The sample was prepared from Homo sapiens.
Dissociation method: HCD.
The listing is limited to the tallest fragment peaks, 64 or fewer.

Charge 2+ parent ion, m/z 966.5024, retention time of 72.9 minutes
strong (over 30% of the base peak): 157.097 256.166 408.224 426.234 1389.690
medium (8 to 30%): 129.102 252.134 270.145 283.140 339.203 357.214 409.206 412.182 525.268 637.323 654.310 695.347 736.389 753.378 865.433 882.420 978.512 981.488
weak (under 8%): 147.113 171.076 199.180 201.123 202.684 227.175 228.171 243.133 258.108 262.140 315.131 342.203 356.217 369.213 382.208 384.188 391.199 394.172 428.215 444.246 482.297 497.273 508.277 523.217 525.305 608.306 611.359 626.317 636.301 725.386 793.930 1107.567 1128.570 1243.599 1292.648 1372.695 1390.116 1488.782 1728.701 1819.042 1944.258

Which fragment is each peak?
256.166: b2
1389.690: y12
157.097: b1
426.234: b4-H2O
654.310: internal-PGQELE
129.102: a1
412.182: internal-PGQE
357.214: b3
339.203: b3-H2O
283.140: internal-PGQ
525.268: internal-PGQEL
695.347: y12^2
736.389: y6
409.206: y3
637.323: y5
865.433: y7
978.512: y8
262.140: y2
1292.648: y11
382.208: internal-VPGQ
525.305: b5-H2O
201.123: internal-VT
147.113: y1
508.277: y4
1107.567: y9
444.246: b4
428.215: internal-GQEL
315.131: internal-GQE
243.133: internal-EL
228.171: a2
391.199: y3-H2O
258.108: internal-QE
342.203: internal-LEV

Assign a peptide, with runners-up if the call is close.
(carb)-IVTSVPGQELEVEVFDK, near certain, 99%

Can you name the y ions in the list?
y1, y2, y3, y4, y5, y6, y7, y8, y9, y11 and y12.

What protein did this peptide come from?
Extended synaptotagmin-1 (ESYT1, Q9BSJ8), residues 707 to 723.